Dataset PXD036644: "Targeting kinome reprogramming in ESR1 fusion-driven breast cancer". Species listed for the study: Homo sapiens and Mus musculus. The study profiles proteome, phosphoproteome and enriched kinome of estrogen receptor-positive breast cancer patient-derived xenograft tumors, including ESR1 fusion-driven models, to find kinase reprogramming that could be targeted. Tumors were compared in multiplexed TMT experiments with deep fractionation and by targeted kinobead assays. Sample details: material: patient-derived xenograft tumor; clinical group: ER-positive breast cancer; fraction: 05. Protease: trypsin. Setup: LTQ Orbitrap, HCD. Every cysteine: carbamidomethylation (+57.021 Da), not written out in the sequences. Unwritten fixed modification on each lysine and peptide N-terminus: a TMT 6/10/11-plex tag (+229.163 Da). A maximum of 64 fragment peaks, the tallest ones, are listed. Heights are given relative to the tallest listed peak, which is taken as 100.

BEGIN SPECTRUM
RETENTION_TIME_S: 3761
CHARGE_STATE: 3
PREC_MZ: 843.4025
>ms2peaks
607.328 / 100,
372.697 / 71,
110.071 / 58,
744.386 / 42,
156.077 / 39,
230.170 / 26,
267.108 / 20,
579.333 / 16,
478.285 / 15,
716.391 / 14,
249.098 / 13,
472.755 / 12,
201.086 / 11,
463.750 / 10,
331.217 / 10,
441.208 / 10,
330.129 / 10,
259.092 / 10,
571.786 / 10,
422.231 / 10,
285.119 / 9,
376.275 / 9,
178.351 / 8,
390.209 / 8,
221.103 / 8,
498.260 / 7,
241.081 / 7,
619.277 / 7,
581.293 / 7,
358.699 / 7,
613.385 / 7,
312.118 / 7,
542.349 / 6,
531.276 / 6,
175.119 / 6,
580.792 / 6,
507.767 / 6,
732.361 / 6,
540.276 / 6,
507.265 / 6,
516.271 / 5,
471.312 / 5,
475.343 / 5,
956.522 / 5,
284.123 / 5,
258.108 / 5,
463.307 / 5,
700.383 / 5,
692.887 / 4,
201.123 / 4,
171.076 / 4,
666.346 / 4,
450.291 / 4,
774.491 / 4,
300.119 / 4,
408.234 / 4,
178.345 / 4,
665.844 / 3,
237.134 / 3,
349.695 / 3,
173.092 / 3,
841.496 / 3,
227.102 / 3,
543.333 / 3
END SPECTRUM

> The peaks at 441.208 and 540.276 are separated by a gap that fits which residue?
gap=99.068; residue=valine (V); residue mass=99.068

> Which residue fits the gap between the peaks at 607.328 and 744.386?
Spacing 137.058 -> histidine (H), residue mass 137.059.

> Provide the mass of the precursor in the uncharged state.
M = (m/z − 1.00728) × 3 = 2527.186 Da.

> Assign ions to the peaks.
{"y1 +H": 156.077, "y2 +E": 285.119, "y4 +GV": 441.208, "y5 +V": 540.276, "b1 +T": 331.217, "b2 +F": 478.285, "b3 +E": 607.328, "b4 +H": 744.386, "b4(2+)": 372.697, "b5(2+) +V": 422.231, "b6(2+) +T": 472.755, "b7(2+) +S": 516.271, "b8(2+) +E": 580.792, "b10(2+) +IG": 665.844, "y2-18": 267.108, "b6-18(2+)": 463.750, "b7-18(2+)": 507.265, "b8-18(2+)": 571.786, "a2": 450.291, "a3": 579.333, "a4": 716.391, "internal-AE-28": 173.092, "internal-AE": 201.086, "internal-VT": 201.123, "internal-HV": 237.134, "internal-EE-18": 241.081, "internal-GAE": 258.108, "internal-EE": 259.092, "internal-AEE-18": 312.118, "internal-AEE": 330.129, "H immonium": 110.071, "whole tag": 230.170, "b7-18(2+) M+1": 507.767, "b8(2+) M+1": 581.293, "b10(2+) M+1": 666.346}

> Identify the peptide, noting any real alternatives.
TFEHVTSEIGAEEAEEVGVEH, 0.99

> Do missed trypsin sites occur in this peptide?
Zero.

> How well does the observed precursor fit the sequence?
The error is -2.4 ppm relative to the theoretical m/z of 843.4045.